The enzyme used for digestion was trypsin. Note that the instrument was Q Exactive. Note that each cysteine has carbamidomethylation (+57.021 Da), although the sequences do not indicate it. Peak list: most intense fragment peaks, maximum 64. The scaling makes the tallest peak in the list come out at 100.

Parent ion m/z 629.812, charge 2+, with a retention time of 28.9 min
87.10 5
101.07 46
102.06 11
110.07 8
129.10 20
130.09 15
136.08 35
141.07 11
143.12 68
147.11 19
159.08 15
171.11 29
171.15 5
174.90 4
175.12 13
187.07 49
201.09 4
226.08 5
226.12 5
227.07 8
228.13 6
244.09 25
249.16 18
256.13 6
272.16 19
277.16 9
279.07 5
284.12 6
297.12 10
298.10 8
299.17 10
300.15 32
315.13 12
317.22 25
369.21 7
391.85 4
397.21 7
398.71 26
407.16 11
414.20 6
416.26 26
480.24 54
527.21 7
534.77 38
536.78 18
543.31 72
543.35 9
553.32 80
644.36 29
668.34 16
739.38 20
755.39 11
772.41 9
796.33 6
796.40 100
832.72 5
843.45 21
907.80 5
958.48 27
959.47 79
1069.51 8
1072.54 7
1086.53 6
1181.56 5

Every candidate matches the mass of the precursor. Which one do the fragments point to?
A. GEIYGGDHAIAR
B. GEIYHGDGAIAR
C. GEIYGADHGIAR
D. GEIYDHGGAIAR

GEIYGADHGIAR, candidate C. How many b and y ions does each candidate match? 10 for A, 9 for B, 12 for C and 9 for D.

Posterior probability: 99%
Assignments:
- 102.06: immonium E
- 110.07: immonium H
- 136.08: immonium Y
- 143.12: internal GI-CO
- 159.08: a2
- 171.11: internal GI
- 175.12: y1
- 187.07: b2
- 244.09: internal GAD
- 272.16: a3
- 300.15: b3
- 398.71: y8++
- 407.16: internal YGAD
- 416.26: y4
- 480.24: y9++
- 536.78: y10++
- 553.32: y5
- 668.34: y6
- 739.38: y7
- 796.40: y8
- 959.47: y9